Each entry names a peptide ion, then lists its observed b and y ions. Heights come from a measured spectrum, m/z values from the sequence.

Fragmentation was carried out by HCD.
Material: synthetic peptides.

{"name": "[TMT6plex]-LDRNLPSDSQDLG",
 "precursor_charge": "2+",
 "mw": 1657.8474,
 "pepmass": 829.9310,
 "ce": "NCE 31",
 "mz": [189.123,343.254,458.281,469.785,513.301,570.814,614.330,678.359,728.425,735.873,792.415,818.353,841.509,1140.621,1201.581,1227.653,1316.608,1355.712,1470.739],
 "intensity": [0.01,0.02,0.07,0.02,0.02,0.55,0.04,0.09,0.02,1.00,0.20,0.07,0.09,0.03,0.03,0.01,0.02,0.01,0.02],
 "assignment": ["y2","b1","b2","b6²⁺","b7²⁺","b8²⁺","b9²⁺","b10²⁺","b4","b11²⁺","b12²⁺","y8","b5","b8","y11","b9","y12","b10","b11"]}

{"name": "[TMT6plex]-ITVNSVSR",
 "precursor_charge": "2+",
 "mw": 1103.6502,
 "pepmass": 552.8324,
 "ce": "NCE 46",
 "mz": [175.119,262.151,343.254,361.219,444.302,448.251,543.370,562.294,657.413,661.363,744.445,762.410,843.514],
 "intensity": [1.00,0.18,0.52,0.08,0.74,0.12,0.53,0.12,0.70,0.10,0.36,0.31,0.02],
 "assignment": ["y1","y2","b1","y3","b2","y4","b3","y5","b4","y6","b5","y7","b6"]}

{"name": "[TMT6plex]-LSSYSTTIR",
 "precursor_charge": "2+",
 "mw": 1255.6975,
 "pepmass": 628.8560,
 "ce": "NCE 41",
 "mz": [175.119,288.203,343.254,389.251,430.286,490.298,517.318,577.330,680.382,740.394,767.414,827.426,868.461,914.458,1082.593],
 "intensity": [1.00,0.12,0.18,0.06,0.11,0.06,0.30,0.03,0.19,0.05,0.19,0.05,0.10,0.16,0.17],
 "assignment": ["y1","y2","b1","y3","b2","y4","b3","y5","b4","y6","b5","y7","b6","y8","b8"]}

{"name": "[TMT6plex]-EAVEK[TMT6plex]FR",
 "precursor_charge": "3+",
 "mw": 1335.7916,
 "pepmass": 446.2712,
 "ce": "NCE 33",
 "mz": [175.119,322.187,340.226,359.213,404.748,430.250,489.800,508.313,529.318,581.847,658.361],
 "intensity": [0.58,0.07,0.45,0.16,0.06,0.41,0.35,1.00,0.29,0.64,0.17],
 "assignment": ["y1","y2","y3²⁺","b1","y4²⁺","b2","y6²⁺","b5²⁺","b3","b6²⁺","b4"]}

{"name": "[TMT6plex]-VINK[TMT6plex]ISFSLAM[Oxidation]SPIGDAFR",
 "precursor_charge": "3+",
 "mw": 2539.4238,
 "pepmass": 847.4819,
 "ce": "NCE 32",
 "mz": [175.119,329.239,393.224,442.323,457.315,513.857,557.373,565.273,630.908,674.424,730.966,766.484,775.410,840.002,862.442,883.518,1009.477,1074.611,1080.514,1106.604],
 "intensity": [0.27,0.36,1.00,0.09,0.27,0.64,0.45,0.18,0.45,0.73,0.73,0.73,0.55,0.45,0.36,0.45,0.18,0.45,0.27,0.18],
 "assignment": ["y1","b1","y3","b2","b4²⁺","b5²⁺","b6²⁺","y5","b7²⁺","b8²⁺","b9²⁺","b10²⁺","y7","b11²⁺","y8","b12²⁺","y9","b16²⁺","y10","y18²⁺"]}

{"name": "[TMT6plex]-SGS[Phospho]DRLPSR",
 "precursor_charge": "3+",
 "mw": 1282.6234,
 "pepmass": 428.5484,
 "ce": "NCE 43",
 "mz": [175.119,180.106,262.151,314.698,317.202,359.204,372.212,374.224,472.288],
 "intensity": [0.81,0.08,0.17,0.39,0.12,1.00,0.04,0.08,0.34],
 "assignment": ["y1","y3²⁺","y2","y5²⁺","b1","y3","y6²⁺","b2","y4"]}